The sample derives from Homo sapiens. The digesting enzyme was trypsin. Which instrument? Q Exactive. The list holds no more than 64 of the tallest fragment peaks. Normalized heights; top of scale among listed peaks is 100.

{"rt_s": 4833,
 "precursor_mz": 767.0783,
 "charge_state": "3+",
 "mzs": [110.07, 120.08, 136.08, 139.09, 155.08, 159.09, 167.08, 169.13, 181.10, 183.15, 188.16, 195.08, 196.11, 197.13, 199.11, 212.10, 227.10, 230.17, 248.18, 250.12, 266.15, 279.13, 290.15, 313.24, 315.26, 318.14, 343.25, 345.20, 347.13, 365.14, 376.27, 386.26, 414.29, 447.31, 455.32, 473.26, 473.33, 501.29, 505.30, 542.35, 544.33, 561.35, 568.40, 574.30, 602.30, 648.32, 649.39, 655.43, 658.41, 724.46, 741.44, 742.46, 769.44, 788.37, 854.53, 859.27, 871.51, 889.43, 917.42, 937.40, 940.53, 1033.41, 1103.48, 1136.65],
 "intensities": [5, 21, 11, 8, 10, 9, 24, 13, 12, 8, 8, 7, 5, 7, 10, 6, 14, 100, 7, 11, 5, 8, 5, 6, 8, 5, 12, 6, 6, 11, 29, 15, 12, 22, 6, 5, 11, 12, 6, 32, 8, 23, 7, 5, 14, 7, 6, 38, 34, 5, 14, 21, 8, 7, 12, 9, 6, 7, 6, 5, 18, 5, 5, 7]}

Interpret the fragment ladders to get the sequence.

The precursor at m/z 767.0783, charge 3+, has a neutral mass of 2298.213 Da.

y series from the C-terminal end, starting value H2O + H+ (19.018):
y1 376.27: +357.25 = K(+229.16)
y2 447.31: +71.04 = A
y3 561.35: +114.04 = N
y4 658.41: +97.06 = P
Mass difference, last y ion to MH+: 1640.81 = unidentified residues

b ladder, read from the N-terminal end, beginning with a proton (1.007):
b1 343.25: +342.24 = L/I with the terminal +229.16
b2 414.29: +71.04 = A
b3 542.35: +128.06 = Q
b4 655.43: +113.08 = L/I
b5 742.46: +87.03 = S
b6 871.51: +129.05 = E

The complement of y 658.41 lies 770.31 from b 871.51: unidentified residues

The steps fix [TMT6plex]-LAQLSE[770.31]PNAK[TMT6plex], where a mass stands for residues that they leave open. I and L are not distinguished.

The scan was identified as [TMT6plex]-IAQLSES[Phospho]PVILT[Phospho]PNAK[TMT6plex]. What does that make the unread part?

S[Phospho]PVILT[Phospho] accounts for the 770.31 gap (calc. 770.302).
The whole peptide comes to 2298.204 Da, against 2298.213 measured.

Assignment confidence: firm
Fragment matches: 230.17 is cleaved tag, 655.43 is b(4), 658.41 is y(4), 542.35 is b(3), 376.27 is y(1), 561.35 is y(3), 447.31 is y(2), 742.46 is b(5), 940.53 is b(7)-H3PO4, 741.44 is y(5)-H3PO4, 854.53 is y(6)-H3PO4, 343.25 is b(1), 414.29 is b(2), 544.33 is y(3)-NH3, 315.26 is a(1), 1136.65 is b(9)-H3PO4, 871.51 is b(6), 724.46 is b(5)-H2O